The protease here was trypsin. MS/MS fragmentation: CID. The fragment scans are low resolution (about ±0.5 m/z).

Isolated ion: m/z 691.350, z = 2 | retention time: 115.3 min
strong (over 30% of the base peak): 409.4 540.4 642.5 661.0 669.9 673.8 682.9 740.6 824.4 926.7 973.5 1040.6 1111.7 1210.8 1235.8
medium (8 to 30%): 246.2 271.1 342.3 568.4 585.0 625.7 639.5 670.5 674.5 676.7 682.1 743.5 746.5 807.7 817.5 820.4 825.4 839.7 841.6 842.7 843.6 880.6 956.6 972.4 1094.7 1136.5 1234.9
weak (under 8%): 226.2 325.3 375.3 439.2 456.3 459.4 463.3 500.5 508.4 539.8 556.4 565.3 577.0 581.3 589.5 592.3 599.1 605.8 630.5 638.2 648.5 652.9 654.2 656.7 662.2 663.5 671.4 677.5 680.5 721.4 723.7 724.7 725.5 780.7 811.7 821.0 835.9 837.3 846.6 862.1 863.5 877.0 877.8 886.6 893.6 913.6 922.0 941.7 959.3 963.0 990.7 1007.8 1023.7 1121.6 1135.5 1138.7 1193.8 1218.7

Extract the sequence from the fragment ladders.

The precursor at m/z 691.350, charge 2+, has a neutral mass of 1380.685 Da.

y ions in order from the C-terminus, measured from water plus a proton (19.018):
y2 246.2: +227.2 = a gap consistent with A + R, or K/Q + V, or L/I + N
y3 409.4: +163.2 = Y
y4 540.4: +131.0 = M
y5 639.5: +99.1 = V
y6 740.6: +101.1 = T
y7 926.7: +186.1 = W
y8 1040.6: +113.9 = N
y9 1111.7: +71.1 = A
y10 1210.8: +99.1 = V
Whole peptide (MH+) minus the last y ion: 170.9 = a gap consistent with G + N

b ions read from the N-terminal end; the starting point is a proton (1.007):
b2 271.1: +270.1 = a gap consistent with N + R
b3 342.3: +71.2 = A
b4 456.3: +114.0 = N
b5 642.5: +186.2 = W
b6 743.5: +101.0 = T
b7 842.7: +99.2 = V
b8 973.5: +130.8 = M
b9 1136.5: +163.0 = Y
b10 1235.8: +99.3 = V
Spacing between the final b ion and MH+ minus water: 127.9 = K/Q

These singly charged ions give only part of the sequence: [170.9 Da]VANWTVMYV(K/Q).

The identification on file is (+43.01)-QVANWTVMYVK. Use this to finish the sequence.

The gap of 170.9 is (+43.01)-Q, calculated 171.064.
Peptide mass: 1380.686 Da (calculated).

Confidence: 90%
Fragment ions:
246.2: y2
409.4: y3
540.4: y4
639.5: y5
740.6: y6
926.7: y7
1040.6: y8
1111.7: y9
556.4: y9^2
1210.8: y10
271.1: b2
342.3: b3
456.3: b4
642.5: b5
743.5: b6
842.7: b7
973.5: b8
1136.5: b9
1235.8: b10
1023.7: y8-17
1094.7: y9-17
1193.8: y10-17
325.3: b3-17
956.6: b8-17
1218.7: b10-17
843.6: b7 isotope